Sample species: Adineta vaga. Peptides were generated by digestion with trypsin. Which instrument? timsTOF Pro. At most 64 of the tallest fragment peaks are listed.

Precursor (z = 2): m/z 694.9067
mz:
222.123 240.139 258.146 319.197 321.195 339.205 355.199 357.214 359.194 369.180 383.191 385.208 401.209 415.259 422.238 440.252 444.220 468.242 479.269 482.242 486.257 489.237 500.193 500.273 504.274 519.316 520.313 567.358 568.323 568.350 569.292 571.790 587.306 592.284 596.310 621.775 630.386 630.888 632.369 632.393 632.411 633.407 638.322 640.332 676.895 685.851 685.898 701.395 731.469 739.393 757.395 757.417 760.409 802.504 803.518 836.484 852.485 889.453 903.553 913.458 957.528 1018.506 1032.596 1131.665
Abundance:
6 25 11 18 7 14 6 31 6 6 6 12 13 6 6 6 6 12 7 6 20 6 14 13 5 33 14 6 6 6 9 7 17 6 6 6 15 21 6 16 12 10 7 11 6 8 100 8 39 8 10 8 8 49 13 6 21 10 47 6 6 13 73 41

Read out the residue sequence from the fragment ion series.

The uncharged mass of the precursor at m/z 694.9067 (2+) is 1387.799 Da.

y ladder, read from the C-terminal end, beginning with water plus a proton (19.018):
y ion 319.197: +300.179 = an unassigned stretch
y ion 519.316: +200.119 = a gap that may be L/I + S, or T + V (this step gives no order)
y ion 731.469: +212.153 = a gap that may be L/I + V (this step gives no order)
y ion 802.504: +71.035 = A
y ion 903.553: +101.049 = T
y ion 1032.596: +129.043 = E
y ion 1131.665: +99.069 = V
From the end of the y ladder to the whole peptide (MH+): 257.14 = a gap that may be E + K, or R + T (this step gives no order)

b ladder, read from the N-terminal end, beginning with a proton (1.007):
b2 258.146: +257.139 = a gap that may be E + K, or R + T (this step gives no order)
b3 357.214: +99.068 = V
b4 486.257: +129.043 = E
b5 587.306: +101.049 = T
b7 757.417: +170.111 = a gap that may be A + V, or G + L/I (this step gives no order)
b9 957.528: +200.111 = a gap that may be L/I + S, or T + V (this step gives no order)

The complement of y 731.469 lies 99.07 from b 757.417: V
The complement of y 519.316 lies 113.08 from b 757.417: L/I
The complement of y 519.316 lies 87.03 from b 957.528: S
The complement of y 319.197 lies 113.09 from b 957.528: L/I

Reading, N- to C-terminus: <gap 257.139>VETAVLSL<gap 300.179> (unresolved stretches are given as masses). L is written for L/I.

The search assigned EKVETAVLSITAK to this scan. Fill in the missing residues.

EK weighs 257.138, for the gap of 257.139.
TAK weighs 300.180, for the gap of 300.179.
Its calculated mass is 1387.792 Da, and the precursor gives 1387.799.

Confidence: near certain
What each peak is:
685.898  prec-H2O^2+
1032.596  y10
802.504  y8
903.553  y9
1131.665  y11
731.469  y7
519.316  y5
357.214  b3
630.888  y12^2+ M+1
852.485  b8-H2O
486.257  b4
319.197  y3
587.306  b5
630.386  y12^2+
339.205  b3-H2O
468.242  b4-H2O
258.146  b2
640.332  b6-H2O
569.292  b5-H2O
757.417  b7
479.269  b9^2+
957.528  b9
415.259  y4-NH3